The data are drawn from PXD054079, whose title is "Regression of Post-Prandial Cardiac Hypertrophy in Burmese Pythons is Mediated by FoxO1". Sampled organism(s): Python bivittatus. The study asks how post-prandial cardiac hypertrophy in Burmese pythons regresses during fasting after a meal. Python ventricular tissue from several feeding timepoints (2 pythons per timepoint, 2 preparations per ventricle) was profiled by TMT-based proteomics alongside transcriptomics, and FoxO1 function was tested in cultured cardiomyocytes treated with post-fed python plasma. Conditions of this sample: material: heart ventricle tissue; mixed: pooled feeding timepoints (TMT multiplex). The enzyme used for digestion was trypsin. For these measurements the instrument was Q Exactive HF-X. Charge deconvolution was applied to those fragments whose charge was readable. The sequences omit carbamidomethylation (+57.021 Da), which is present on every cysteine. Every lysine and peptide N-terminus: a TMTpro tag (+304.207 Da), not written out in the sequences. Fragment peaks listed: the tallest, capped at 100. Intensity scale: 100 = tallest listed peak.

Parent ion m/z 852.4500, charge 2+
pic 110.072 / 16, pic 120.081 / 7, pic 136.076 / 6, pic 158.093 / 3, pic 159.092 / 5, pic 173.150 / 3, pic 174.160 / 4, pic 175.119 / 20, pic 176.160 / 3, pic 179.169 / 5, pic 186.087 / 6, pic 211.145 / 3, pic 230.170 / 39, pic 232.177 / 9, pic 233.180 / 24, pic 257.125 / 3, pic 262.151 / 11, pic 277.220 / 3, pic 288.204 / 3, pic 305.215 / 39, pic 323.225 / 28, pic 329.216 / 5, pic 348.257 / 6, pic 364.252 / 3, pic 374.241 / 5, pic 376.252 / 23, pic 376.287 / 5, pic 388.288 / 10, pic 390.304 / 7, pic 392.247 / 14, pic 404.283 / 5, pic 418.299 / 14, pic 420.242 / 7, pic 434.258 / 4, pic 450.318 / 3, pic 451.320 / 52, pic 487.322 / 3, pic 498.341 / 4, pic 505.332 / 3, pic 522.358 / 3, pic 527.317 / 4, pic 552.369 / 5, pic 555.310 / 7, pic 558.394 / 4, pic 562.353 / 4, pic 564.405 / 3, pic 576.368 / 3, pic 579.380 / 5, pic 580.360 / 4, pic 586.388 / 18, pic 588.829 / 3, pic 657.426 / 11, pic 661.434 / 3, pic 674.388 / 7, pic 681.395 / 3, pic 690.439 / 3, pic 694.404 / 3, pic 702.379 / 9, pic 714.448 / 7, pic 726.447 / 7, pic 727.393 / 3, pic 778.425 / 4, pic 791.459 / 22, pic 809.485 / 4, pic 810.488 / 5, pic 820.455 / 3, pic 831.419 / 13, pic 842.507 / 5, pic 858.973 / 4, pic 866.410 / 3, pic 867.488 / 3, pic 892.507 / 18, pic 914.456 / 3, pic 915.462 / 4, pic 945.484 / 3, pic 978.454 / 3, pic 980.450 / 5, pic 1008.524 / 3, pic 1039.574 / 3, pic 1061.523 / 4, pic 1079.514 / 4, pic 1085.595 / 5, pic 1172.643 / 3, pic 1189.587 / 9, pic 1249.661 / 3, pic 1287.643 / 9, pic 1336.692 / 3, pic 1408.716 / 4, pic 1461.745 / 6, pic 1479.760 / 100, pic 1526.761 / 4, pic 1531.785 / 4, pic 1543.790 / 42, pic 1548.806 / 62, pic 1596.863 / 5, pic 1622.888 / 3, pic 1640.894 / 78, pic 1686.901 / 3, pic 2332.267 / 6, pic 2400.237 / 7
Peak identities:
ion	m/z
imm(F)	120.081
imm(Y)	136.076
cleaved tag	305.215
a1	364.252
b1	392.247
y1	451.320
a2	527.317
b2	555.310
y2-NH3	562.353
y2	579.380
a3	674.388
b3	702.379
y3	726.447
y4-CH4SO	809.485
prec-CH4SO^2	820.455
b4	831.419
b5-CH4SO	914.456
b5	978.454
b6-CH4SO	1061.523
y6-CH4SO	1085.595
b7-CH4SO	1189.587
Rank 1: SYFEM[+15.9949]FQK
Conf.: 0.90
Molecular formula: C67[13C]14H120N12[15N]4O21S
Monoisotopic mass: 1702.8886 Da
Error: -1.8 ppm
Explained intensity: 21%
From protein: MYND-type domain-containing protein (MSS51, A0A9F2WF08)
Location: 78-85
Species: Python bivittatus